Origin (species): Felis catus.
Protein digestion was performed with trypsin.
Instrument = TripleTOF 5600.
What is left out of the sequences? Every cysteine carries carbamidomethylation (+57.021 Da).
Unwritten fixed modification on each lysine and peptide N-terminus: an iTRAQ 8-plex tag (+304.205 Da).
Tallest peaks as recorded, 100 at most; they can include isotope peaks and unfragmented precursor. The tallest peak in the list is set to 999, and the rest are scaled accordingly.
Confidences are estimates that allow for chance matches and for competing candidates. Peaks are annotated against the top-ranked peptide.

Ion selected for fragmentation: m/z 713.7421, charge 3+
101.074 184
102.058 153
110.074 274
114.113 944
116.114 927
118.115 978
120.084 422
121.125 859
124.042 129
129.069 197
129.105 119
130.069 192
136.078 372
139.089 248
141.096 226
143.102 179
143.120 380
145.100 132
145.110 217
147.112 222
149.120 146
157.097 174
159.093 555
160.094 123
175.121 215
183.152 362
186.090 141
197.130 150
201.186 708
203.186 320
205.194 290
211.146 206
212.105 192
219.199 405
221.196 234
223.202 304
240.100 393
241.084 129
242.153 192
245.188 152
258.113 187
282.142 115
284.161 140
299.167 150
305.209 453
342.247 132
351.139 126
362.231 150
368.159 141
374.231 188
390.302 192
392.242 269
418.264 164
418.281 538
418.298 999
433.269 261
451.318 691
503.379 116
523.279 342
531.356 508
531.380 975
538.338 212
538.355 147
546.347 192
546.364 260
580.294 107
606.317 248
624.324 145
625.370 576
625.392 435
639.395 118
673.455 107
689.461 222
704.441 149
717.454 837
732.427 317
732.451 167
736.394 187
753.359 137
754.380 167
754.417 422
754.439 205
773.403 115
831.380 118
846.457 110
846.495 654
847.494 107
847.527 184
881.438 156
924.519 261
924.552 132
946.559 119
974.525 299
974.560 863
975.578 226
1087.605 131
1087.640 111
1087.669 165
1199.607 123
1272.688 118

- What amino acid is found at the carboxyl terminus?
  Lysine, symbol K.

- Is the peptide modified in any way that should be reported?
  Nope.

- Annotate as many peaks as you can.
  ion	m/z
y1	451.318
y2	538.355
y3	625.392
y4	754.417
y6	924.519
b1	418.298
b2	531.380
b3	717.454
b4	846.495
b5	974.560
b6	1087.640
a1	390.302
a2	503.379
a3	689.461
a5	946.559
Imm-W	159.093
reporter ion	114.113
reporter ion	116.114
reporter ion	118.115
b4 isotope	847.494

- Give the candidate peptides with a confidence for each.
  LLWEQLQGLESSK, probability 0.99

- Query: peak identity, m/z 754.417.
  Peak m/z 754.417 -> y4: the last 4 residues (ESSK), charge 1+.

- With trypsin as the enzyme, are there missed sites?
  No, none.

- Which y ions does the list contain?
  y1, y2, y3, y4 and y6.